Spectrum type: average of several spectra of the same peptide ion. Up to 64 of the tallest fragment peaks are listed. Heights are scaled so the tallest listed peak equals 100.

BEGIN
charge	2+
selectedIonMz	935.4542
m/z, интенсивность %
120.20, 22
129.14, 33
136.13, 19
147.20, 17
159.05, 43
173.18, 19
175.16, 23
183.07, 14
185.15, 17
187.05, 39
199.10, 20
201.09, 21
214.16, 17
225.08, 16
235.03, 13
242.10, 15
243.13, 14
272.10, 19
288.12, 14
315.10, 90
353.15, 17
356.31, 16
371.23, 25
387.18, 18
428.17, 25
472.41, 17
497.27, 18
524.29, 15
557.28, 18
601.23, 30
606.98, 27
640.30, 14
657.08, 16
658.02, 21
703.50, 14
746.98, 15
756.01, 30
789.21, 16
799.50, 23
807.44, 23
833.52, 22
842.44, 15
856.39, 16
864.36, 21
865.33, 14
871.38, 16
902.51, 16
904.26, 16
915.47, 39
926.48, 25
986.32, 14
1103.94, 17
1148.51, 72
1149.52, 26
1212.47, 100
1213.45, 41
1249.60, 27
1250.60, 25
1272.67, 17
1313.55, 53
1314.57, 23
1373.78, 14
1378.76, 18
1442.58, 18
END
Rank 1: SVQLETPEDAEM[+15.9949]HVLR
Match confidence: confident, 99%
Not ruled out: nothing close
PTMs: oxidation on M12; Elemental formula: C78H128N22O29S; Share of listed intensity explained: 42%; Bonds covered: 11 of 15; Order taken from the database: S1-V2, P7-E8, A10-M12
Ion assignments:
159.05 a2
175.16 y1
187.05 b2
288.12 y2
315.10 b3
387.18 y3
428.17 b4
524.29 y4
557.28 b5
606.98 y10^2+
640.30 b6-H2O
842.44 y14^2+
856.39 a8
871.38 y7
926.48 prec-H2O^2+
986.32 y8
1212.47 y10
1213.45 y10 iso1
1313.55 y11
1314.57 y11 iso1
1442.58 y12

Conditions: The sample was sourced from Zea mays. Dissociation method: HCD. Fragment m/z values are accurate only to about 0.5.